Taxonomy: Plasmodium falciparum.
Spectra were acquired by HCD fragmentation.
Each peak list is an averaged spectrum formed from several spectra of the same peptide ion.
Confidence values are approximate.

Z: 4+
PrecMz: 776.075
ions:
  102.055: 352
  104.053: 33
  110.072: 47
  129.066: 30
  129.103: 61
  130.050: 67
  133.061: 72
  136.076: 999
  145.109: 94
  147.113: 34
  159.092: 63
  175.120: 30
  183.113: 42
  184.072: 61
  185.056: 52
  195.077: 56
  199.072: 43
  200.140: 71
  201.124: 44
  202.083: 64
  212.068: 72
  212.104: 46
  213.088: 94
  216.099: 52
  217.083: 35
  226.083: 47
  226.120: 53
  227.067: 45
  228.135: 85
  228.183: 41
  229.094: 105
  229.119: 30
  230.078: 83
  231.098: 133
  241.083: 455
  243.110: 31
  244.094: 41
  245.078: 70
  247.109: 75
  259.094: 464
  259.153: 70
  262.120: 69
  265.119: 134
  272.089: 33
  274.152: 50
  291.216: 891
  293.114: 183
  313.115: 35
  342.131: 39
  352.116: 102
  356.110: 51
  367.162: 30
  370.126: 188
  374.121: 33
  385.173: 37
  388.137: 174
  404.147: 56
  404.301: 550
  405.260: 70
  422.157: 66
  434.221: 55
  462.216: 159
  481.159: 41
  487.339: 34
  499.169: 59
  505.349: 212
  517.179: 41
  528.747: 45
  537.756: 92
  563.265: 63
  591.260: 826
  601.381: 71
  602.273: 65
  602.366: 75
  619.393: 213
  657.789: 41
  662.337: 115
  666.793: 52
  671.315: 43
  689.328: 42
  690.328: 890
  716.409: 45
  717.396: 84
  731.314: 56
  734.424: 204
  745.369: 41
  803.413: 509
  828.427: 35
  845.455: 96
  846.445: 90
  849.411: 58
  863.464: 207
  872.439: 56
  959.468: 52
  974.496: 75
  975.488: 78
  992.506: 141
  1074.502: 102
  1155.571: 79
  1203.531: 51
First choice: (+144.10)-EGMEVLSS(+79.97)DEEEEEEYEEDNTLK(+144.10)
Confidence: 55%
Other possibilities: (+144.10)-EGMEVLS(+79.97)SDEEEEEEYEEDNTLK(+144.10), probability 40%
Source protein: Acidic leucine-rich nuclear phosphoprotein 32-related protein (PF14_0257, Q8ILI6) | Residues: 168-190 | Species: Plasmodium falciparum
Fragment annotation (best match): 291.216 y1; 404.301 y2; 505.349 y3; 619.393 y4; 734.424 y5; 863.464 y6; 992.506 y7; 1155.571 y8; 274.152 b1; 462.216 b3; 591.260 b4; 690.328 b5; 803.413 b6; 487.339 y3-H2O; 601.381 y4-H2O; 602.366 y4-NH3; 716.409 y5-H2O; 717.396 y5-NH3; 845.455 y6-H2O; 846.445 y6-NH3; 974.496 y7-H2O; 975.488 y7-NH3; 872.439 b7-H2O; 959.468 b8-H3PO4; 1074.502 b9-H3PO4; 1203.531 b10-H3PO4; 434.221 a3; 563.265 a4; 662.337 a5; 183.113 internal-LS-H2O; 201.124 internal-LS; 202.083 internal-DN-CO; 216.099 internal-NT; 217.083 internal-DE-CO; 227.067 internal-DE-H2O; 229.119 internal-EV; 230.078 internal-DN; 231.098 internal-EE-CO; 241.083 internal-EE-H2O; 245.078 internal-DE; 259.094 internal-EE; 265.119 internal-EY-CO; 293.114 internal-EY; 356.110 internal-DEE-H2O; 370.126 internal-EEE-H2O; 374.121 internal-DEE; 388.137 internal-EEE; 404.147 internal-EEY-H2O; 422.157 internal-EEY; 517.179 internal-EEEE; 102.055 immonium E; 104.053 immonium M; 136.076 immonium Y; 145.109 cleaved tag